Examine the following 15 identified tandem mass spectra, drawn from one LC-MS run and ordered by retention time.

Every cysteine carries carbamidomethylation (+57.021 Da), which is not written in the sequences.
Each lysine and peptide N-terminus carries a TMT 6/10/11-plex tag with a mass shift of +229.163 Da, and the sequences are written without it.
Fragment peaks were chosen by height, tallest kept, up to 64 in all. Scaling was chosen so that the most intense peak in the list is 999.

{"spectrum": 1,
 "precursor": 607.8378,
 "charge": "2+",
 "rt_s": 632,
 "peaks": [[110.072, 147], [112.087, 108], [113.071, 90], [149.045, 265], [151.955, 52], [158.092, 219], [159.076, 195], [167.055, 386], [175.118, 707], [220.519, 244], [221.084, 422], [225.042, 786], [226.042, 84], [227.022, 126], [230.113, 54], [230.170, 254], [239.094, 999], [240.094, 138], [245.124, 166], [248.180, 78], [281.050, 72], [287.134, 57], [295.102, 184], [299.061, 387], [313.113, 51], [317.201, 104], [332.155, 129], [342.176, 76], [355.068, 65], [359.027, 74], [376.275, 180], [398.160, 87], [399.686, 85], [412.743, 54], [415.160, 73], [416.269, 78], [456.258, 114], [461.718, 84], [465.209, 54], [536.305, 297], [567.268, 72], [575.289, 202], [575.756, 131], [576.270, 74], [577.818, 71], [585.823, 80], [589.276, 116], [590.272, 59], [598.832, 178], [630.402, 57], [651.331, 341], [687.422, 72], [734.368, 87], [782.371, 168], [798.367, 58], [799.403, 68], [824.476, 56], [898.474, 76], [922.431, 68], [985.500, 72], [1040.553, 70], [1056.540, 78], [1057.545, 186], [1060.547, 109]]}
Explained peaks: y_1 +R (175.12), y_7 (799.40), y_8 +V (898.47), b_1 +S (317.20), b_2 +V (416.27), b_4 +LT (630.40), b_5 +G (687.42), b_6 +H (824.48), b_6++ (412.74), b_7++ +S (456.26), b_8 +E (1040.55), y_1-NH3 (158.09), y_2-NH3 (287.13), y_7-NH3 (782.37), precursor-H2O++ (598.83), H immonium (110.07), R-NH3 immonium (112.09), intact tag (230.17)
Rank 1: SVLTGHSER
Probability: 0.99
Not ruled out: nothing close
Calculated mass: 1213.6618 Da

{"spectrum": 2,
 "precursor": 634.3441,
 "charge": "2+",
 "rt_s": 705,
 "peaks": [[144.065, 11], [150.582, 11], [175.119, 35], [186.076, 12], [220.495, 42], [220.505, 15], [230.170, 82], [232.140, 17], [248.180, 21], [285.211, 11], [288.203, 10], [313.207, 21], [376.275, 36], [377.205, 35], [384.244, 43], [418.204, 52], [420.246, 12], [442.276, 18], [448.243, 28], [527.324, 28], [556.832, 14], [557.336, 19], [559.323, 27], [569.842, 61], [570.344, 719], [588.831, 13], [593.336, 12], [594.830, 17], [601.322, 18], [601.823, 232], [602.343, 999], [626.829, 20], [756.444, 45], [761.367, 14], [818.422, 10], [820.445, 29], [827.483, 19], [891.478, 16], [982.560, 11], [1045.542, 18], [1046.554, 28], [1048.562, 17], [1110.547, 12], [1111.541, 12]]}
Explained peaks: y_1 +K (376.28), y_5 (820.45), y_6 +A (891.48), b_1 +M(ox) (377.21), b_2 +A (448.24), y_5-CH4SO (756.44), y_6-CH4SO (827.48), b_2-CH4SO (384.24), a_2 (420.25), precursor-CH4SO++ (602.34), intact tag (230.17)
Rank 1: M(ox)APAM(ox)EK
Probability: 0.90
Not ruled out: nothing close
Calculated mass: 1266.6718 Da

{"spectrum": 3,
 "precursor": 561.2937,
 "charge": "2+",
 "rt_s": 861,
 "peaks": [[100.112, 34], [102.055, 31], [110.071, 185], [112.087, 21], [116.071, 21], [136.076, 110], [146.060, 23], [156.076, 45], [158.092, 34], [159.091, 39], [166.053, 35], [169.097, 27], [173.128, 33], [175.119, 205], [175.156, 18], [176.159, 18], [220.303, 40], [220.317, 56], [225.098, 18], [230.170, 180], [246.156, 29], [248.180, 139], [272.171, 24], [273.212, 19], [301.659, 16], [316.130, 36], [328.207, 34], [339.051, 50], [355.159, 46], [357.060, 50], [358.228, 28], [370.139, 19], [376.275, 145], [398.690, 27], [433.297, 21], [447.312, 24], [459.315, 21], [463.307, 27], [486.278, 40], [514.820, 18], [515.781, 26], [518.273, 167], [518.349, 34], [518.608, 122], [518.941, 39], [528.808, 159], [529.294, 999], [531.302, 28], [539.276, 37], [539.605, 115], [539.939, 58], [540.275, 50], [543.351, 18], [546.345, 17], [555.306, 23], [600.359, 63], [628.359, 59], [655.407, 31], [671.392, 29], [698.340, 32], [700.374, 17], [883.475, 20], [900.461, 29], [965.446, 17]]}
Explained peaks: y_1 +R (175.12), b_1 +Q (358.23), b_3 +LE (600.36), b_4 +A (671.39), y_1-NH3 (158.09), b_6-CH4SO (883.48), precursor-CH4SO++ (529.29), E immonium (102.06), R-NH3 immonium (112.09), intact tag (230.17)
Rank 1: QLEAM(ox)ER
Probability: 0.90
Not ruled out: nothing close
Calculated mass: 1120.5749 Da

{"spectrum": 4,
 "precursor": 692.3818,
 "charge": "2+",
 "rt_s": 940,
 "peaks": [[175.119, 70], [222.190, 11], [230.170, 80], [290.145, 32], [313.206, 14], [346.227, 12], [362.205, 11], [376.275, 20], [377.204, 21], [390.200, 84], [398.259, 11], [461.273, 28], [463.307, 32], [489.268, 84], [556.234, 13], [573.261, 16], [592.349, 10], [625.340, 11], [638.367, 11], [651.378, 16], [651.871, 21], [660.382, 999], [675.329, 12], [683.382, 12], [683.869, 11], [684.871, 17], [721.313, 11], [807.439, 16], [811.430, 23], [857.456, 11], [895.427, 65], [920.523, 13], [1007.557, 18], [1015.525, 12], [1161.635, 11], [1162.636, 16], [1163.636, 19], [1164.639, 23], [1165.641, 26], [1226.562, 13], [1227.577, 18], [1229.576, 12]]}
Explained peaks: y_1 +K (376.28), y_2 +S (463.31), y_3 +E (592.35), y_5 +NT (807.44), y_6 +L (920.52), y_7 +S (1007.56), b_1 +M(ox) (377.20), b_6-CH4SO (857.46), precursor-CH4SO++ (660.38), precursor-NH3++ (683.87), intact tag (230.17)
Rank 1: M(ox)SLNTESK
Probability: 0.90
Not ruled out: nothing close
Calculated mass: 1382.7481 Da

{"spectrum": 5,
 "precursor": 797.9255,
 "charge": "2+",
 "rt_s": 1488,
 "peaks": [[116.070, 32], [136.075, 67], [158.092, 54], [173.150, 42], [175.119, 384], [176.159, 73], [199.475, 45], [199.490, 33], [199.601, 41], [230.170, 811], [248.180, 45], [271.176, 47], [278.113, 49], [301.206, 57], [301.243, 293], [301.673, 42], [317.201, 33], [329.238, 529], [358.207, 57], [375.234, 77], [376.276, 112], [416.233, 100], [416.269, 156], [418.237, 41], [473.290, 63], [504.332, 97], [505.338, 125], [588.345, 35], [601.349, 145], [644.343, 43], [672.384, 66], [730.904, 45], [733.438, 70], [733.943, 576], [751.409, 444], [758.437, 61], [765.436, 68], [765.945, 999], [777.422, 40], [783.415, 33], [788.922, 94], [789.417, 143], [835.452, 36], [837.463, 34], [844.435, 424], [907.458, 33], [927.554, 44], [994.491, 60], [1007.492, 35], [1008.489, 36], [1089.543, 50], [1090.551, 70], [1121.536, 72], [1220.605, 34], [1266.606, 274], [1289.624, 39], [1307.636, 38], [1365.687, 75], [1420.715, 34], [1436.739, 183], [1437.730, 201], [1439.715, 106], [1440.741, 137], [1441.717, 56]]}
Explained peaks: y_1 +R (175.12), y_3 +SI (375.23), y_5 +NV (588.35), y_6 +Y (751.41), y_9 +AGD (994.49), y_12 +SGQ (1266.61), b_1 +V (329.24), b_2 +S (416.27), b_3 +G (473.29), b_4 +Q (601.35), b_5 +A (672.38), b_7 +GD (844.44), b_8 +Y (1007.49), b_9 +N (1121.54), b_10 +V (1220.61), b_11 +S (1307.64), b_12 +I (1420.72), y_1-NH3 (158.09), y_2-NH3 (271.18), y_3-NH3 (358.21), b_11-H2O (1289.62), a_1 (301.24), precursor-H2O++ (788.92), int YN (278.11), Y immonium (136.08), intact tag (230.17), precursor-H2O++ isotope (789.42), b_8 isotope (1008.49)
Rank 1: VSGQAGDYNVSIR
Probability: 0.99
Not ruled out: nothing close
Calculated mass: 1593.8314 Da

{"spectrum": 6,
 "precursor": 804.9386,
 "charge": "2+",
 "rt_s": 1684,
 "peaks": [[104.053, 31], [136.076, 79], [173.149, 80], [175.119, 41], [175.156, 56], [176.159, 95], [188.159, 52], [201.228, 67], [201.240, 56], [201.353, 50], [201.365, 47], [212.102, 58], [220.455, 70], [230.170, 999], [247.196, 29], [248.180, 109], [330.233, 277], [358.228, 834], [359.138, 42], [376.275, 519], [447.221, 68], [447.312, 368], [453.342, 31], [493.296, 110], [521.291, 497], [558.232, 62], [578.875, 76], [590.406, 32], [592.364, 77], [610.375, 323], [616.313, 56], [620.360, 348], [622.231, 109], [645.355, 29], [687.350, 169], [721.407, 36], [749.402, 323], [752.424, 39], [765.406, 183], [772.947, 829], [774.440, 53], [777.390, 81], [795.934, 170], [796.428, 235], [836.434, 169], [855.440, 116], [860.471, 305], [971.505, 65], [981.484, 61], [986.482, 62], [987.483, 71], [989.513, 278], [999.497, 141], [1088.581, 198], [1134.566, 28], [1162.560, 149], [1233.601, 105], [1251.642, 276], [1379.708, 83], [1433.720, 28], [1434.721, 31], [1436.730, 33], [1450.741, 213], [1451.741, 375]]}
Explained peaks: y_1 +K (376.28), y_2 +A (447.31), y_3 +Y (610.38), y_5 +SY (860.47), y_6 +E (989.51), y_7 +V (1088.58), y_8 +Y (1251.64), b_1 +Q (358.23), b_2 +Y (521.29), b_3 +V (620.36), b_4 +E (749.40), b_5 +S (836.43), b_6 +Y (999.50), b_7 +Y (1162.56), b_8 +A (1233.60), y_6-H2O (971.51), b_6-H2O (981.48), a_1 (330.23), a_2 (493.30), a_3 (592.36), a_4 (721.41), a_7 (1134.57), precursor-H2O++ (795.93), precursor-NH3++ (796.43), Y immonium (136.08), intact tag (230.17)
Rank 1: QYVESYYAK
Probability: 0.99
Not ruled out: nothing close
Calculated mass: 1607.8601 Da

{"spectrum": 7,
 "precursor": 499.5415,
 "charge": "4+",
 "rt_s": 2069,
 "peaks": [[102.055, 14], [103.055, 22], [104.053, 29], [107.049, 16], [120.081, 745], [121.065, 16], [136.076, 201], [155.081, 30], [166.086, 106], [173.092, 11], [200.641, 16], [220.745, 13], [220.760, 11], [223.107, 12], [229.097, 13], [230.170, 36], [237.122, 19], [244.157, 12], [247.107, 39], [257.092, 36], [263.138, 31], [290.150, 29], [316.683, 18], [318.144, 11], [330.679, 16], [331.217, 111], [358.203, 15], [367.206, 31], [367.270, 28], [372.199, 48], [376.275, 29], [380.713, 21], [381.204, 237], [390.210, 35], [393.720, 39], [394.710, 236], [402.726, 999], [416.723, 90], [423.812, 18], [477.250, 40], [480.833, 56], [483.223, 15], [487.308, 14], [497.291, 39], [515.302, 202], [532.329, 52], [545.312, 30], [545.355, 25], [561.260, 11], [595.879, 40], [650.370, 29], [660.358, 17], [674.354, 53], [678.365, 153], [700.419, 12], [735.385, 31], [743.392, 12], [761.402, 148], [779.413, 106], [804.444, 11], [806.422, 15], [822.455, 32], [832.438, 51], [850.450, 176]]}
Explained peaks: y_1 +K (376.28), y_2++ +K (367.27), y_3++ +L (423.81), y_4++ +N (480.83), y_5++ +E (545.36), y_6++ +T (595.88), b_3 +SID (545.31), b_4 +E (674.35), E immonium (102.06), M immonium (104.05), intact tag (230.17)
Rank 1: SIDEMTENLKK
Probability: 0.90
Not ruled out: nothing close
Calculated mass: 1994.1327 Da

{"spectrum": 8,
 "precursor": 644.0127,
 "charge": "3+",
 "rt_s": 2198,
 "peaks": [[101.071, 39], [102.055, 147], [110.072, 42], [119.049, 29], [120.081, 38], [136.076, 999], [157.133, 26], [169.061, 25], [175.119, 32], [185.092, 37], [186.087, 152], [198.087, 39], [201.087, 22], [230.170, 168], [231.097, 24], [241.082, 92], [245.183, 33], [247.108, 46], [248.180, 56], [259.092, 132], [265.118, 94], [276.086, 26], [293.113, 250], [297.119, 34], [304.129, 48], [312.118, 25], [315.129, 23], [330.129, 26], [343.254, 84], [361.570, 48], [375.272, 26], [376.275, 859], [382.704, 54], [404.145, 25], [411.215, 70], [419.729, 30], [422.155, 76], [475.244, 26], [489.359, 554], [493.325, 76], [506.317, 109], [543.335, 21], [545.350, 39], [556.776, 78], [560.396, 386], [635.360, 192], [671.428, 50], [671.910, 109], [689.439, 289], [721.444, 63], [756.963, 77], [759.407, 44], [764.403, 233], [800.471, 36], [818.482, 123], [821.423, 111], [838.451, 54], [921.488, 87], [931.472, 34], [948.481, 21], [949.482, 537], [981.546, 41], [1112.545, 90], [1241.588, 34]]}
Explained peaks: y_1 +K (376.28), y_2 +L (489.36), y_2++ (245.18), y_3 +A (560.40), y_4 +E (689.44), y_5 +E (818.48), y_6 +Y (981.55), b_1 +L (343.25), b_2 +Y (506.32), b_3 +E (635.36), b_4 +E (764.40), b_5 +G (821.42), b_6 +Q (949.48), b_7 +Y (1112.55), b_8 +E (1241.59), y_4-H2O (671.43), y_5-H2O (800.47), b_6-H2O (931.47), a_6 (921.49), int GQ (186.09), int EA (201.09), int EE-CO (231.10), int EE-H2O (241.08), int EE (259.09), int YE-CO (265.12), int YE (293.11), int EGQ-H2O (297.12), int EEA-H2O (312.12), int EGQ (315.13), int EEA (330.13), int YEE-H2O (404.15), int YEE (422.16), Q immonium (101.07), E immonium (102.06), Y immonium (136.08), intact tag (230.17)
Rank 1: LYEEGQYEEALK
Probability: 0.99
Not ruled out: nothing close
Calculated mass: 1929.0137 Da

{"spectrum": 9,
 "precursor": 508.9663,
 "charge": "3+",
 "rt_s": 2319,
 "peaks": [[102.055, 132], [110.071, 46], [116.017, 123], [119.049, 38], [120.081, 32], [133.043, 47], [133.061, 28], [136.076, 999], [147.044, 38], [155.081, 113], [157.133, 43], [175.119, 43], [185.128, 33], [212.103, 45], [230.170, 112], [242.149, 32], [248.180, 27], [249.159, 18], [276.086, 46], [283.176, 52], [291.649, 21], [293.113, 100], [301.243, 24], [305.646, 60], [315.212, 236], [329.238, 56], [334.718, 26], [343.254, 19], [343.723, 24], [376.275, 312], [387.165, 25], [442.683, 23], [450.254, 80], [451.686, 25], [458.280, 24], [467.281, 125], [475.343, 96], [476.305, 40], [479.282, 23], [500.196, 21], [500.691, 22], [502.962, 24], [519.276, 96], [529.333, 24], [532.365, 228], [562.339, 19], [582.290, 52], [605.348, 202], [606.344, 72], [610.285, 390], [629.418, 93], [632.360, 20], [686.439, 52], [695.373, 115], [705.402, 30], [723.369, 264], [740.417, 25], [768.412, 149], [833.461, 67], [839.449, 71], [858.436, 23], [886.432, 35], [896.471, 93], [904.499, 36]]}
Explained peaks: y_1 +K (376.28), y_2 +V (475.34), y_3 +G (532.37), y_4 +P (629.42), y_4++ (315.21), y_5 +G (686.44), y_5++ (343.72), b_1 +V (329.24), b_2 +F (476.31), b_3 +E (605.35), b_4 +Y (768.41), b_5 +A (839.45), b_6 +G (896.47), a_1 (301.24), a_4 (740.42), precursor-H2O+++ (502.96), int GP (155.08), int GPG (212.10), int EY (293.11), E immonium (102.06), F immonium (120.08), Y immonium (136.08), intact tag (230.17)
Rank 1: VFEYAGPGVK
Probability: 0.99
Not ruled out: nothing close
Calculated mass: 1523.8754 Da

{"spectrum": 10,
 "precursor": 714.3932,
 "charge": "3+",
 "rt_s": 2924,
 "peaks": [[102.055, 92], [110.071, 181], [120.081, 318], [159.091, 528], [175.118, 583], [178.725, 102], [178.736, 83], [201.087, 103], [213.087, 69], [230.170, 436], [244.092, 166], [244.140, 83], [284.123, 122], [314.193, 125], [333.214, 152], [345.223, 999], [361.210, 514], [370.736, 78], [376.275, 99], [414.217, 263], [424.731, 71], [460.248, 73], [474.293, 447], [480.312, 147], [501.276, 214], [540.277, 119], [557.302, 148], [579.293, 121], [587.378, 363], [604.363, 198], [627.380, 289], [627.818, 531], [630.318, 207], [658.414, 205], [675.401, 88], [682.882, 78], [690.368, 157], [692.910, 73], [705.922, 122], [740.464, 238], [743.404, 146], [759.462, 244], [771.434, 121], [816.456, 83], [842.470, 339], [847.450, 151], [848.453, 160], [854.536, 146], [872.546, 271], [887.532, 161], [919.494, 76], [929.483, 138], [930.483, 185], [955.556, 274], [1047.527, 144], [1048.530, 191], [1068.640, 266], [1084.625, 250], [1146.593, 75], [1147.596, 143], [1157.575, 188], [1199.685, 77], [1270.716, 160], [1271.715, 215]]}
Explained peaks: y_1 +R (175.12), y_8 (816.46), y_11 +PED (1157.58), y_11++ (579.29), y_12++ +P (627.82), b_2 +HL (480.31), b_3 +F (627.38), b_3++ (314.19), b_4 +I (740.46), b_4++ (370.74), b_5 +F (887.53), E immonium (102.06), H immonium (110.07), F immonium (120.08), intact tag (230.17)
Rank 1: HLFIFPPEDGSGVEVLR
Probability: 0.90
Not ruled out: nothing close
Calculated mass: 2140.1520 Da

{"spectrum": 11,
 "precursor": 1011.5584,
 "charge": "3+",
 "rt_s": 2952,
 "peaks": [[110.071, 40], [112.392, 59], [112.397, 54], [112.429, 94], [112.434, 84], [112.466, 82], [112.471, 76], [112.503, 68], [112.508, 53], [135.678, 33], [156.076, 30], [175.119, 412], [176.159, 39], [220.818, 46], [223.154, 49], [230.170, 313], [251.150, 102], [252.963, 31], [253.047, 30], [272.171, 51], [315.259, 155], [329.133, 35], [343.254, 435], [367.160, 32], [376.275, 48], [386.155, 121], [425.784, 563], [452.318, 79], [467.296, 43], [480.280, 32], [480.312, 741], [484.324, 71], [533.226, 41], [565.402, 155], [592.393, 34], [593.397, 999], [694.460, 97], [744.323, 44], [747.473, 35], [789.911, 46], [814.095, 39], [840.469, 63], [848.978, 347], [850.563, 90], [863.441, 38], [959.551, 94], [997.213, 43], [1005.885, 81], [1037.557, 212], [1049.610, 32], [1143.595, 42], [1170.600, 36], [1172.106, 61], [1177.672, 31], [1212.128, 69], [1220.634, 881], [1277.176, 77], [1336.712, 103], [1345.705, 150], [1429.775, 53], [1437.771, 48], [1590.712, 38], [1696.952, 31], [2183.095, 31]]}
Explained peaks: y_1 +R (175.12), y_4 +PVI (484.32), y_6 +PI (694.46), y_7 +R (850.56), y_7++ (425.78), y_14 (1696.95), y_14++ (848.98), y_17++ +YVD (1037.56), y_19++ +PD (1143.60), y_20++ +G (1172.11), y_21++ +P (1220.63), y_21+++ (814.10), y_22++ +L (1277.18), y_23++ +H (1345.71), b_1 +L (343.25), b_2 +H (480.31), b_3 +L (593.40), b_5 +PG (747.47), b_7 +PD (959.55), b_7++ (480.28), b_10 +YVD (1336.71), b_12++ +QN (789.91), b_13++ +F (863.44), b_17 (2183.10), b_23++ (1429.78), y_4-NH3 (467.30), y_9-NH3 (1049.61), y_10-NH3 (1177.67), y_14-NH3++ (840.47), y_21-NH3++ (1212.13), a_1 (315.26), a_2 (452.32), a_3 (565.40), precursor-NH3+++ (1005.89), int HL-CO (223.15), int HL (251.15), int PGPD (367.16), H immonium (110.07), intact tag (230.17)
Rank 1: LHLPGPDYVDQNFLQTDRPIPVIR
Probability: 0.99
Not ruled out: nothing close
Calculated mass: 3031.6446 Da

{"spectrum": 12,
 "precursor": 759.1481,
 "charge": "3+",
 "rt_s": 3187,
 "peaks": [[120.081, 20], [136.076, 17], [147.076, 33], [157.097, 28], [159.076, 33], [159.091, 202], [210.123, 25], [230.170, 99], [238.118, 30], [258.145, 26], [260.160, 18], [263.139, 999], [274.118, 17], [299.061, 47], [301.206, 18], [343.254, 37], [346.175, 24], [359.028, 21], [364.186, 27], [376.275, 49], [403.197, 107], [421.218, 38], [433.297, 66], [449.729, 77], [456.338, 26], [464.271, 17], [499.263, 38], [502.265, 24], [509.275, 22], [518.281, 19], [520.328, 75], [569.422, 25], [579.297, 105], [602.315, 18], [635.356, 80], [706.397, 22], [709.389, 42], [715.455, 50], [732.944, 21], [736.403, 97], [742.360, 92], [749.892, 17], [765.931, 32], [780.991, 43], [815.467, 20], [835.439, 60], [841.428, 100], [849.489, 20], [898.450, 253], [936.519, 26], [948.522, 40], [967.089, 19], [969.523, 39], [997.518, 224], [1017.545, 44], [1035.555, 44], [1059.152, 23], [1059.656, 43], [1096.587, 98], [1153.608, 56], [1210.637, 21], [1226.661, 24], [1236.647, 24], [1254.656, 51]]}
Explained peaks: y_1 +K (376.28), y_4 +PLE (715.46), y_9++ (732.94), y_13++ (967.09), b_1 +L (343.25), b_2 +L (456.34), b_3 +L (569.42), b_10++ (780.99), F immonium (120.08), intact tag (230.17)
Rank 1: LLLIEGSTFKPLEK
Probability: 0.90
Not ruled out: nothing close
Calculated mass: 2274.4171 Da

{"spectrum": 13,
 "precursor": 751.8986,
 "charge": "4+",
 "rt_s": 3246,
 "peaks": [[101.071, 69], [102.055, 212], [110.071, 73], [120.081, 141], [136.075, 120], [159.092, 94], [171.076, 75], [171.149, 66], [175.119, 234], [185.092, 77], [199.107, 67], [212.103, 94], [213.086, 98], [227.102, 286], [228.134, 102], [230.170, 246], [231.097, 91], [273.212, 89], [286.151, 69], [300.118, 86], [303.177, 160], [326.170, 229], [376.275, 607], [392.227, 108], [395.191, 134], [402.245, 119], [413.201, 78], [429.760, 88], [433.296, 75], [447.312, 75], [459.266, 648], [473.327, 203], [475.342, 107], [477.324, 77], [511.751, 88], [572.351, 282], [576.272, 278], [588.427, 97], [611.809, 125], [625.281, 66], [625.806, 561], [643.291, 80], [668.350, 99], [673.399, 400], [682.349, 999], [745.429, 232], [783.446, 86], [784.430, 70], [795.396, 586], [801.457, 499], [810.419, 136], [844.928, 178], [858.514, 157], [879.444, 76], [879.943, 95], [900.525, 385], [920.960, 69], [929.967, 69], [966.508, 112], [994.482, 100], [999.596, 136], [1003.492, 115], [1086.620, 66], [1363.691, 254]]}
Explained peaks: y_1 +R (175.12), y_2 +Q (303.18), y_3 +V (402.25), y_4 +G (459.27), y_5 +L (572.35), y_6 +T (673.40), y_7 +Q (801.46), y_8 +V (900.53), y_9 +V (999.60), b_6++ (511.75), b_7++ +E (576.27), b_8++ +V (625.81), b_9 +I (1363.69), b_9++ (682.35), b_11++ +PE (795.40), b_12++ +V (844.93), b_15++ +STE (1003.49), y_2-NH3 (286.15), y_7-H2O (783.45), y_7-NH3 (784.43), y_7-H2O++ (392.23), b_13-H2O++ (879.44), b_14-H2O++ (929.97), b_15-H2O++ (994.48), int PE-CO (199.11), int TE-H2O (213.09), int PE (227.10), int VQ (228.13), int TE (231.10), int PEV (326.17), int PEVS (413.20), int PEVSTE (643.29), Q immonium (101.07), E immonium (102.06), H immonium (110.07), F immonium (120.08), intact tag (230.17), b_13-H2O++ isotope (879.94)
Rank 1: FFVDHM(ox)EVIPEVSTEVVQTLGVQR
Probability: 0.99
Not ruled out: nothing close
Calculated mass: 3003.5578 Da

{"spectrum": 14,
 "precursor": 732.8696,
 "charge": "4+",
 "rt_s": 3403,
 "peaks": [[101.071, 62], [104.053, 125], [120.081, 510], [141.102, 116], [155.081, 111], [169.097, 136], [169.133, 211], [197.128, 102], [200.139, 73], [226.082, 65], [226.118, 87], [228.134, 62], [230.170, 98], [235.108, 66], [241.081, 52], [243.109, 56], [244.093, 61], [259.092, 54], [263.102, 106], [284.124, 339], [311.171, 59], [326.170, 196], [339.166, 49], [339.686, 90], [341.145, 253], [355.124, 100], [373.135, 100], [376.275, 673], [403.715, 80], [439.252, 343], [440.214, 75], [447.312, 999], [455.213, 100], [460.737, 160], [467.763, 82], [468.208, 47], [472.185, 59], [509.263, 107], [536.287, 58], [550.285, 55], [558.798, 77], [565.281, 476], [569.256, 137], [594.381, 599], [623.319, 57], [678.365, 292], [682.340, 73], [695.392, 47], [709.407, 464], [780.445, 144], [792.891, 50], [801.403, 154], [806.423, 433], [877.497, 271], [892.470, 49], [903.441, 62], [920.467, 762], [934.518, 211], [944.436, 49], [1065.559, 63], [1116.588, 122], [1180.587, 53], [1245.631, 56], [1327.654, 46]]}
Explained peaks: y_1 +K (376.28), y_2 +A (447.31), y_3 +F (594.38), y_4 +D (709.41), y_5 +A (780.45), y_6 +P (877.50), y_6++ (439.25), y_7 +G (934.52), y_7++ (467.76), y_8 +M (1065.56), y_9 +D (1180.59), y_10 +F (1327.65), b_3 +GYD (565.28), b_4 +L (678.37), b_5 +Q (806.42), b_6 +N (920.47), b_8 +PV (1116.59), b_9 +E (1245.63), b_6-NH3 (903.44), a_6 (892.47), int PA-CO (141.10), int GP (155.08), int PA (169.10), int PV-CO (169.13), int PV (197.13), int NI-CO (200.14), int EN-H2O (226.08), int GPA (226.12), int NI (228.13), int FD-CO (235.11), int EE-H2O (241.08), int QN (243.11), int EN (244.09), int EE (259.09), int FD (263.10), int PAD (284.12), int NPV (311.17), int PVE (326.17), int GPAD (341.15), int EEN-H2O (355.12), int EEN (373.14), int NPVE (440.21), int PVEE (455.21), int PVEEN (569.26), int PVEENI (682.34), Q immonium (101.07), M immonium (104.05), F immonium (120.08), intact tag (230.17)
Rank 1: GYDLQNPVEENIFDMGPADFAK
Probability: 0.99
Not ruled out: nothing close
Calculated mass: 2927.4417 Da

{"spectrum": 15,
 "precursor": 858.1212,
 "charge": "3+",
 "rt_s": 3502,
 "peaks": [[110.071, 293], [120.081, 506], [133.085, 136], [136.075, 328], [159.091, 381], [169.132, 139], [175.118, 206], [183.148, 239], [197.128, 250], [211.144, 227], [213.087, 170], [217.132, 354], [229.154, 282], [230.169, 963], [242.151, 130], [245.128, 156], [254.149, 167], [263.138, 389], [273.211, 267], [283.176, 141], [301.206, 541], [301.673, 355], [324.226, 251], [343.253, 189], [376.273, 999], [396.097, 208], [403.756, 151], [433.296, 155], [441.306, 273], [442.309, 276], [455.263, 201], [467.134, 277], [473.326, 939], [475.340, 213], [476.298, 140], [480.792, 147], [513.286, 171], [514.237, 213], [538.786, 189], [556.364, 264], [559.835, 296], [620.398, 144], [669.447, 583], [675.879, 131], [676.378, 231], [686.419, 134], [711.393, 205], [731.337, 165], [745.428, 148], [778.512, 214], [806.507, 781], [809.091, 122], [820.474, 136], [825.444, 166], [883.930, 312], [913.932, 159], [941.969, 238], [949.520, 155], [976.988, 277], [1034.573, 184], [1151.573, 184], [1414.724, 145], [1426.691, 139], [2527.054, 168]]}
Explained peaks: y_1 +K (376.27), y_2 +P (473.33), y_3 +F (620.40), y_5 +EA (820.47), y_8 +SED (1151.57), y_11 +GFA (1426.69), y_14++ +PGW (883.93), b_4 (556.36), b_5 +I (669.45), b_6 +H (806.51), b_6++ (403.76), b_8++ +PG (480.79), b_11++ +WGF (675.88), b_12++ +A (711.39), b_17++ (976.99), a_6 (778.51), H immonium (110.07), F immonium (120.08), W immonium (159.09), intact tag (230.17)
Rank 1: GVVAIHPGWGFASEDEAFPK
Probability: 0.90
Not ruled out: nothing close
Calculated mass: 2571.3528 Da

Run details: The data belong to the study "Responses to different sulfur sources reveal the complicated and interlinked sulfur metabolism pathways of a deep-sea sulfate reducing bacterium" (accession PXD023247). Source species: Oceanidesulfovibrio marinus. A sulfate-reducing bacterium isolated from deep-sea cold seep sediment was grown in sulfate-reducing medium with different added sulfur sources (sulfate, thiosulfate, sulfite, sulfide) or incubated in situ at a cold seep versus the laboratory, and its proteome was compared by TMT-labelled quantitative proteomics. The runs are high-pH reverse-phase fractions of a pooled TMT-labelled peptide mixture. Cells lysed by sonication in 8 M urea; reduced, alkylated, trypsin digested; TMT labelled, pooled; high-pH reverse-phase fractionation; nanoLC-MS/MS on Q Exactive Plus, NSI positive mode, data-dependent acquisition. Conditions of this sample: run type: fraction series; strain: CS1; material: cells. The peptides come from proteins digested with trypsin. Precursors were fragmented using HCD; instrument: Q Exactive Plus.